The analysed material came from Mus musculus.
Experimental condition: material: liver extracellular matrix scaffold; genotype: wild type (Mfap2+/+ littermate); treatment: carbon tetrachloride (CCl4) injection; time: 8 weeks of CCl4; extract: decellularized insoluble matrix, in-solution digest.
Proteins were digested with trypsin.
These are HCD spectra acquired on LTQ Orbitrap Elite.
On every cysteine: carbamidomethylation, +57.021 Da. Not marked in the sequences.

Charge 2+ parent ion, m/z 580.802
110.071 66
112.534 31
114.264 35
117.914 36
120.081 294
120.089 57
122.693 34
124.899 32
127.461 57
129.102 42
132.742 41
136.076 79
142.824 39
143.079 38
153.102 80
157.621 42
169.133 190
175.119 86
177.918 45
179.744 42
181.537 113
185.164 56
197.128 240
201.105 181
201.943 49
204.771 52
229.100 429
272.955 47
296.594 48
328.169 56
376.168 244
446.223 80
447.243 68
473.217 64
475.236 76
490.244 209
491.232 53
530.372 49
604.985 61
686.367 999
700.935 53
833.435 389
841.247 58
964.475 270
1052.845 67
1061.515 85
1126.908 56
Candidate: VPMFPVPMSR (near certain, 99%)
Modifications: none
Share of listed intensity explained: 69%
Cleavages seen: 5 of 9
Measured neutral mass: 1159.589 Da
Stretches of unproven order: V1-P2, P5-V6, P7-S9
Fragment annotation:
  120.081 Imm-F
  169.133 a2
  175.119 y1
  197.128 b2
  201.105 internal PM-CO
  229.100 internal PM
  328.169 b3
  376.168 y3-NH3
  447.243 a4
  473.217 y4-NH3
  475.236 b4
  490.244 y4
  686.367 y6
  833.435 y7
  964.475 y8